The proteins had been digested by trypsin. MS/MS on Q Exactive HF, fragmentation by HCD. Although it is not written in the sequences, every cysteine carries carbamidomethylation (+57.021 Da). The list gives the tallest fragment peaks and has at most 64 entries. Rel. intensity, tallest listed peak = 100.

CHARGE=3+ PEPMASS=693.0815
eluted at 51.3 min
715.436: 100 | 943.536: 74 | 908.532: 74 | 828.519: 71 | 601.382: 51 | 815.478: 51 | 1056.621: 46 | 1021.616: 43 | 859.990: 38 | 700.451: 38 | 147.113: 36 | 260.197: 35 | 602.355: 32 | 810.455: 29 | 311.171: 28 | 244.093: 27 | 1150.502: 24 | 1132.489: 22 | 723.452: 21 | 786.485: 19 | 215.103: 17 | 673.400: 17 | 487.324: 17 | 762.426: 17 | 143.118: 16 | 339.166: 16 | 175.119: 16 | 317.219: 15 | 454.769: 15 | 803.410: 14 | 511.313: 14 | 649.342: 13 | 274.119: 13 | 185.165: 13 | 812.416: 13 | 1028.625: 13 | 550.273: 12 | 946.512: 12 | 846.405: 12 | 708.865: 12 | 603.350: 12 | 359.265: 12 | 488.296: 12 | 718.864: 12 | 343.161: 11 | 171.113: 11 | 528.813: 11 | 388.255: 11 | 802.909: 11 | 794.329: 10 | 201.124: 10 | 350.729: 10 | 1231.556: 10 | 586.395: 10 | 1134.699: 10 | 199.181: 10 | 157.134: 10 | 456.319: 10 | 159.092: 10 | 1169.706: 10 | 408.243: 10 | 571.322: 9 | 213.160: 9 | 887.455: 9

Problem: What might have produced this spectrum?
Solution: RFALLVDQLIGQHQVVLK (prob. 99%)

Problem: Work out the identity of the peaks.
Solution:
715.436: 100 unknown | 943.536: 74 b8+ | 908.532: 74 y8+ | 828.519: 71 unknown | 601.382: 51 b5+ | 815.478: 51 b7+ | 1056.621: 46 b9+ | 1021.616: 43 y9+ | 859.990: 38 b15++ | 700.451: 38 b6+ | 147.113: 36 y1+ | 260.197: 35 y2+ | 602.355: 32 unknown | 810.455: 29 b14++ | 311.171: 28 unknown | 244.093: 27 DQ internal | 1150.502: 24 unknown | 1132.489: 22 unknown | 723.452: 21 y6+ | 786.485: 19 unknown | 215.103: 17 VD internal | 673.400: 17 unknown | 487.324: 17 unknown | 762.426: 17 unknown | 143.118: 16 IG-CO internal | 339.166: 16 unknown | 175.119: 16 unknown | 317.219: 15 unknown | 454.769: 15 y8++ | 803.410: 14 unknown | 511.313: 14 y9++ | 649.342: 13 unknown | 274.119: 13 unknown | 185.165: 13 LV-CO internal | 812.416: 13 unknown | 1028.625: 13 a9+ | 550.273: 12 unknown | 946.512: 12 unknown | 846.405: 12 unknown | 708.865: 12 unknown | 603.350: 12 unknown | 359.265: 12 y3+ | 488.296: 12 b4+ | 718.864: 12 unknown | 343.161: 11 VDQ internal | 171.113: 11 IG internal | 528.813: 11 b9++ | 388.255: 11 unknown | 802.909: 11 unknown | 794.329: 10 unknown | 201.124: 10 unknown | 350.729: 10 b6++ | 1231.556: 10 unknown | 586.395: 10 y5+ | 1134.699: 10 y10+ | 199.181: 10 unknown | 157.134: 10 unknown | 456.319: 10 unknown | 159.092: 10 unknown | 1169.706: 10 b10+ | 408.243: 10 b7++ | 571.322: 9 unknown | 213.160: 9 LV internal | 887.455: 9 unknown